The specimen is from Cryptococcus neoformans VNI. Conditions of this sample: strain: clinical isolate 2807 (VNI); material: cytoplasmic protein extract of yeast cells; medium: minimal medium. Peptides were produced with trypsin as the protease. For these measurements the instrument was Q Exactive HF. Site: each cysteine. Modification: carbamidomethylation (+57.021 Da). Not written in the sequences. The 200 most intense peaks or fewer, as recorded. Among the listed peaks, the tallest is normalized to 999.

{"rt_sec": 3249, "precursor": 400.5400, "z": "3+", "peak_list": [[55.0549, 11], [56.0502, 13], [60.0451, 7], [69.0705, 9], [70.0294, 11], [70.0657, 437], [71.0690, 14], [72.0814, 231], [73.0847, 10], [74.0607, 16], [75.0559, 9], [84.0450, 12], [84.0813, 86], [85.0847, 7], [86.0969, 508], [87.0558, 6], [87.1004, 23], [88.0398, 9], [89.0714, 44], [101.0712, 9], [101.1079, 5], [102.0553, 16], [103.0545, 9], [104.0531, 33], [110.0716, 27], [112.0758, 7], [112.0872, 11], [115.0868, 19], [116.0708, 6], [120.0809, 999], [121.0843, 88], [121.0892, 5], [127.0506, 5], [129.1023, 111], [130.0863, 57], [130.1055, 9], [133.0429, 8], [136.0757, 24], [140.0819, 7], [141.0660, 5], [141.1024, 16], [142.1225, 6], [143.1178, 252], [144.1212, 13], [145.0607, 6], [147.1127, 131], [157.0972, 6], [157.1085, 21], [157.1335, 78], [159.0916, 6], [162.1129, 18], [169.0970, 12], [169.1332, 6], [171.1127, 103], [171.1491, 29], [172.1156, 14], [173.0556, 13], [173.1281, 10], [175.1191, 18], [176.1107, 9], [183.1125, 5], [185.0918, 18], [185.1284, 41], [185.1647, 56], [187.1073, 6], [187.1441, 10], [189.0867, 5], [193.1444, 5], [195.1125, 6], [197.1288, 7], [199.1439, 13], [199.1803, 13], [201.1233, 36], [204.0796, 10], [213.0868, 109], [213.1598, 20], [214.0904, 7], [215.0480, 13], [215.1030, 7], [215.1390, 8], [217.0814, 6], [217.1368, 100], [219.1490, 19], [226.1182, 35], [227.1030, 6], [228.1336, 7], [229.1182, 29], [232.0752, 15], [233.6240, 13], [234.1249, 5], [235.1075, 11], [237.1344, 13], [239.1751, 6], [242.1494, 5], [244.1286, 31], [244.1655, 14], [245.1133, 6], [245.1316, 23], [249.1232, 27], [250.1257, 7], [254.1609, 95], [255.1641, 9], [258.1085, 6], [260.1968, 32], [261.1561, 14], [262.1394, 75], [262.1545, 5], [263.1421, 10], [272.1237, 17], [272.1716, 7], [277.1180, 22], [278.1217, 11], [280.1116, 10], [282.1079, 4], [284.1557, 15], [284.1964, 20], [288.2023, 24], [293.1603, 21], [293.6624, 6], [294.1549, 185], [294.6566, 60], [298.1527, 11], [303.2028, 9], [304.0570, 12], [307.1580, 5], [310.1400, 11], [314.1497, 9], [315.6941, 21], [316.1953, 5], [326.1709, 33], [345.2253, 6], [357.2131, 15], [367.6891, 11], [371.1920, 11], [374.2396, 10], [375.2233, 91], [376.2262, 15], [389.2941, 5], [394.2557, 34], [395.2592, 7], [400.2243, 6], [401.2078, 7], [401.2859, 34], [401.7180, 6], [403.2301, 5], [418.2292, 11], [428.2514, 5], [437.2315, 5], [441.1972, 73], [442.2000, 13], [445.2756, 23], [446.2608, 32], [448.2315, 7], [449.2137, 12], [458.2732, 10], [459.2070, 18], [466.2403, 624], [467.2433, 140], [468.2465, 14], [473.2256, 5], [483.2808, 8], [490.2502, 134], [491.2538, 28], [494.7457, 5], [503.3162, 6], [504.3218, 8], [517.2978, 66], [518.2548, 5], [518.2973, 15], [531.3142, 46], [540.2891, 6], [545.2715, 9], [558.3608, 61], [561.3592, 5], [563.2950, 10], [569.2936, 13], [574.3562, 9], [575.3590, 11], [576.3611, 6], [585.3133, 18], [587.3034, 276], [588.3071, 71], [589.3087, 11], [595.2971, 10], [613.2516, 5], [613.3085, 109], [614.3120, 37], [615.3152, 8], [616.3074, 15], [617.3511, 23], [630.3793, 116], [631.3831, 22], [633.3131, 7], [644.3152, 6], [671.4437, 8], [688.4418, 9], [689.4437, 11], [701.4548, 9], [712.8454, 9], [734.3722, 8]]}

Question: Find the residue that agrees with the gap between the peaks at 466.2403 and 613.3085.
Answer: For a gap of 147.0682, the match is phenylalanine (F), with residue mass 147.0684.

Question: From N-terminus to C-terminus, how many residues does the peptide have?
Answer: 10 residues in total.

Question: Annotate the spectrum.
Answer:
70.07  imm P
71.07  imm P iso1
74.06  y1 2+
84.08  imm K-NH3
85.08  imm K-NH3 iso1
86.10  imm L/I
87.10  imm L/I iso1
88.04  imm D
101.11  imm K
112.09  imm R-NH3
120.08  imm F
121.08  imm F iso1
129.10  y1-H2O
130.09  y1-NH3
130.11  y1-H2O iso1
147.11  y1
176.11  b3 2+
185.09  int(PD-CO)
195.11  int(PP)
201.12  int(DL-CO)
213.09  int(PD)
214.09  int(PD) iso1
229.12  int(DL)
233.62  b4 2+
234.12  b4 2+ iso1
237.13  b2-NH3
244.13  y2-H2O
245.11  y2-NH3
254.16  b2
255.16  b2 iso1
262.14  y2
263.14  y2 iso1
294.15  y5 2+
294.66  y5 2+ iso1
298.15  b5-H2O 2+
307.16  b5 2+
310.14  int(PPD)
326.17  int(PDL)
357.21  y3-H2O
367.69  y6 2+
375.22  y3
376.23  y3 iso1
441.20  int(PDLD)
442.20  int(PDLD) iso1
448.23  b4-H2O
449.21  b4-NH3
466.24  b4
467.24  b4 iso1
468.25  b4 iso2
473.23  y4-NH3
490.25  y4
491.25  y4 iso1
569.29  y5-H2O
585.31  a5
587.30  y5
588.31  y5 iso1
589.31  y5 iso2
595.30  b5-H2O
613.31  b5
614.31  b5 iso1
615.32  b5 iso2
734.37  y6

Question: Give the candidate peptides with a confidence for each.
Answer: RPPDFPDLDK [0.99]